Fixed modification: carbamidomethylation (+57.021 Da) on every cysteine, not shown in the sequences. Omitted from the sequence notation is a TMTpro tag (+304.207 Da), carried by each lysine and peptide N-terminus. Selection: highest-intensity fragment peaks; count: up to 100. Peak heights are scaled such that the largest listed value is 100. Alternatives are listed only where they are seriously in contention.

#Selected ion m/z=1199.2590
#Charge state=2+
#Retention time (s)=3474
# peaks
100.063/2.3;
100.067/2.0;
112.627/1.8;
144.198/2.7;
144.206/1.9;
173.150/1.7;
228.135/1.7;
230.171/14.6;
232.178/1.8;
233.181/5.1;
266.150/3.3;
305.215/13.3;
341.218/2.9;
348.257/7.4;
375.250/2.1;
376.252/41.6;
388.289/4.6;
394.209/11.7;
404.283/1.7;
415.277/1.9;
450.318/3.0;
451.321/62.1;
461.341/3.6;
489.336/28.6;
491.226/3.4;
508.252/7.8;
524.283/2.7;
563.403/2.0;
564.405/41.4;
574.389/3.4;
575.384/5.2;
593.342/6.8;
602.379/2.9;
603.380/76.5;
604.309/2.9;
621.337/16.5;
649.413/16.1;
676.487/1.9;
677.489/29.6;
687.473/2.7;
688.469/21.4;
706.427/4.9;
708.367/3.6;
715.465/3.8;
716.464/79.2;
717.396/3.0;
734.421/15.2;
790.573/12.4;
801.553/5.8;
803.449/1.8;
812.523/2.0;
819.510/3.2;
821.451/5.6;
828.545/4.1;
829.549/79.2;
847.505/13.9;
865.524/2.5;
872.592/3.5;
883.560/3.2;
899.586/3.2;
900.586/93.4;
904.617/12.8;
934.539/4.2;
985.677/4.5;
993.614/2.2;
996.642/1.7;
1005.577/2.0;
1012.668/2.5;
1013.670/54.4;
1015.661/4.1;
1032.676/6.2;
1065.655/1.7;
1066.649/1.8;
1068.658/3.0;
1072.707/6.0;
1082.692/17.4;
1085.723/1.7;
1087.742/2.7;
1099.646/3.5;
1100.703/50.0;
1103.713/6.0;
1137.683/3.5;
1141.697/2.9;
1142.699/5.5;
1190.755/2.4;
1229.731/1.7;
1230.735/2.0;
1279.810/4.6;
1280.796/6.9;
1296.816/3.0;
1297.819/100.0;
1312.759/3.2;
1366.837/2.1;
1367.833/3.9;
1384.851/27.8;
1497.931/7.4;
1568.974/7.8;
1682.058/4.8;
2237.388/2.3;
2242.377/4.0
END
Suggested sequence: ALNILALSPPAQNLLLK
Conf.: near certain, 99%
Other possibilities: -
Elemental formula: C99[13C]14H195N23[15N]4O28 | Precursor error: +0.8 ppm | Matched intensity: 83% | Backbone bonds with an ion: 15 of 16 | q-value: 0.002 | Neutral mass: 2396.503 Da | Order not shown by the fragments: none
Fragment matches:
451.321	y1
564.405	y2
677.489	y3
790.573	y4
904.617	y5
1032.676	y6
1103.713	y7
1297.819	y9
649.413	y9(2+)
1384.851	y10
1497.931	y11
1568.974	y12
1682.058	y13
376.252	b1
489.336	b2
603.380	b3
716.464	b4
829.549	b5
900.586	b6
1013.670	b7
1100.703	b8
1280.796	y9-NH3
1366.837	y10-H2O
1367.833	y10-NH3
812.523	b5-NH3
883.560	b6-NH3
996.642	b7-NH3
1082.692	b8-H2O
348.257	a1
461.341	a2
575.384	a3
688.469	a4
801.553	a5
872.592	a6
985.677	a7
1072.707	a8
1190.755	p-NH3(2+)
228.135	int. LN
266.150	int. PPA
341.218	int. LNI
394.209	int. PPAQ
508.252	int. PPAQN
524.283	int. PAQNL
621.337	int. PPAQNL
305.215	cleaved tag

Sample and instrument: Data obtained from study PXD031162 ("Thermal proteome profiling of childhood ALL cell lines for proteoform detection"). Sample origin: Homo sapiens. Sample conditions: material: cells; health: childhood B cell precursor acute lymphoblastic leukemia; extract: soluble protein after heat treatment; fraction: 56. The proteins underwent trypsin digestion. Mass spectrometer Q Exactive HF, fragmentation HCD.